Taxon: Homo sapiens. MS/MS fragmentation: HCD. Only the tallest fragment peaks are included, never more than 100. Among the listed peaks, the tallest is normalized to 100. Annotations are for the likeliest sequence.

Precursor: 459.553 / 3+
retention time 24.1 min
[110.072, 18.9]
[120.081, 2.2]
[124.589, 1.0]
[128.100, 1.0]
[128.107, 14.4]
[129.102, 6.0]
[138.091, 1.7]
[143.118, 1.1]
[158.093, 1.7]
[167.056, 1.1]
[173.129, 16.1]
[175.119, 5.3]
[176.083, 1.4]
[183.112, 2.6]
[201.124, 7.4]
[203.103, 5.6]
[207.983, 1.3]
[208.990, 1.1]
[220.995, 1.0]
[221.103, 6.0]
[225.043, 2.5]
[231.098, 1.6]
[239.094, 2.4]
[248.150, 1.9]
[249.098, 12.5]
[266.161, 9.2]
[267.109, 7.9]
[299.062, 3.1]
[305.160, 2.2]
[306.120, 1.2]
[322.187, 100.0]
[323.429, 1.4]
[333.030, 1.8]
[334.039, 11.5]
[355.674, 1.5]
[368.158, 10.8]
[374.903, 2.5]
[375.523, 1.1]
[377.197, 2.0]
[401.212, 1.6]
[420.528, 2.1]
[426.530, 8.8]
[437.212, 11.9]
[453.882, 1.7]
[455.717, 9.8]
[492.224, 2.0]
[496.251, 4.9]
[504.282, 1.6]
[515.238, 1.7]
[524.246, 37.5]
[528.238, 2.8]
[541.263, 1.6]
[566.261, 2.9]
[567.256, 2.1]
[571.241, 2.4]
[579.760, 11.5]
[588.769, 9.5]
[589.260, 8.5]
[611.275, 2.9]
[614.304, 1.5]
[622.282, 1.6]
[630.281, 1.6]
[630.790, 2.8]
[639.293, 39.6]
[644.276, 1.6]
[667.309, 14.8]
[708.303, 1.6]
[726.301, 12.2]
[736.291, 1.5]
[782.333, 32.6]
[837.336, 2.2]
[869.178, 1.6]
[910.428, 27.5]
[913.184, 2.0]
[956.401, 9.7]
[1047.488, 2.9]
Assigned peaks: H immonium = 110.072; F immonium = 120.081; y1-NH3 = 158.093; a2 = 173.129; y1 = 175.119; b2-H2O = 183.112; b2 = 201.124; int TE-CO = 203.103; int TE = 231.098; int EH-H2O = 249.098; int HK = 266.161; int EH = 267.109; y2-NH3 = 305.160; y2 = 322.187; b6++ = 355.674; int TEH = 368.158; y10+++ = 426.530; y3 = 437.212; parent-NH3+++ = 453.882; y7++ = 455.717; int TEHK = 496.251; y8-H2O++ = 515.238; y8++ = 524.246; b9++ = 528.238; y4 = 566.261; y9-H2O++ = 579.760; y9++ = 588.769; y10-H2O++ = 630.281; y10++ = 639.293; y5 = 667.309; y6 = 782.333; y7 = 910.428; y8 = 1047.488
Potential peptides:
1. VTEHKDTEDFR (confidence 0.99)
Calculated mass: 1375.6368 Da; Backbone bonds with an ion: 10 of 10; From protein: RNA-binding protein 48 (RBM48, Q5RL73); Residues: 159-169; Order not fixed by the main ion series: none